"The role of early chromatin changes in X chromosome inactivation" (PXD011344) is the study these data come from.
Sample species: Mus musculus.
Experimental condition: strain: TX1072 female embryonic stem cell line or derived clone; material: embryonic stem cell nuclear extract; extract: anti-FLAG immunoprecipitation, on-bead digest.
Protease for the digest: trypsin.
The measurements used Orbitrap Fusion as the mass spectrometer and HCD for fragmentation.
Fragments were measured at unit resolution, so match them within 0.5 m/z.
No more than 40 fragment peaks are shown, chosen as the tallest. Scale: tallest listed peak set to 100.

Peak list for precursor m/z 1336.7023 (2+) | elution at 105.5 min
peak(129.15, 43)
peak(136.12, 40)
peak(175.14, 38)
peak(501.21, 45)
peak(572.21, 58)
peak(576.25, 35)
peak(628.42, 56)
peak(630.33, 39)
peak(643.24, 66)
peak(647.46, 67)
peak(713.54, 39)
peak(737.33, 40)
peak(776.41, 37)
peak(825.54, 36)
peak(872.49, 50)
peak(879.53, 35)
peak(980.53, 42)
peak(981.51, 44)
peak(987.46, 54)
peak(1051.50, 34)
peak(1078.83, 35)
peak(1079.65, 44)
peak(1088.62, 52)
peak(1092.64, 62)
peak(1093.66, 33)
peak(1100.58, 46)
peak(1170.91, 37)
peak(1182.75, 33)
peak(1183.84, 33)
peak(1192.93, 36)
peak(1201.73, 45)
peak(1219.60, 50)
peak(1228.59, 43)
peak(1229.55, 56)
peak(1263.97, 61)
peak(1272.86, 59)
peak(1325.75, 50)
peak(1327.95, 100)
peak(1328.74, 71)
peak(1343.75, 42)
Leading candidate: KSLEGDLEDLKDQIAQLEASLSAAK
Assignment confidence: 0.99
Chemical formula: C114H194N30O43; Error: -0.6 ppm; Order not shown by the fragments: S2-G5, L7-E8, A15-L17, S20-K25
Peak identities:
peak(129.15, 43) "y1-H2O"
peak(136.12, 40) "unassigned"
peak(175.14, 38) "unassigned"
peak(501.21, 45) "unassigned"
peak(572.21, 58) "unassigned"
peak(576.25, 35) "y6"
peak(628.42, 56) "unassigned"
peak(630.33, 39) "b6"
peak(643.24, 66) "unassigned"
peak(647.46, 67) "y7"
peak(713.54, 39) "unassigned"
peak(737.33, 40) "unassigned"
peak(776.41, 37) "y8"
peak(825.54, 36) "unassigned"
peak(872.49, 50) "b8"
peak(879.53, 35) "unassigned"
peak(980.53, 42) "unassigned"
peak(981.51, 44) "unassigned"
peak(987.46, 54) "b9"
peak(1051.50, 34) "unassigned"
peak(1078.83, 35) "unassigned"
peak(1079.65, 44) "y20^2"
peak(1088.62, 52) "y11"
peak(1092.64, 62) "unassigned"
peak(1093.66, 33) "unassigned"
peak(1100.58, 46) "b10"
peak(1170.91, 37) "unassigned"
peak(1182.75, 33) "unassigned"
peak(1183.84, 33) "unassigned"
peak(1192.93, 36) "unassigned"
peak(1201.73, 45) "y12"
peak(1219.60, 50) "unassigned"
peak(1228.59, 43) "b11"
peak(1229.55, 56) "unassigned"
peak(1263.97, 61) "unassigned"
peak(1272.86, 59) "y24^2"
peak(1325.75, 50) "unassigned"
peak(1327.95, 100) "p-H2O^2"
peak(1328.74, 71) "unassigned"
peak(1343.75, 42) "b12"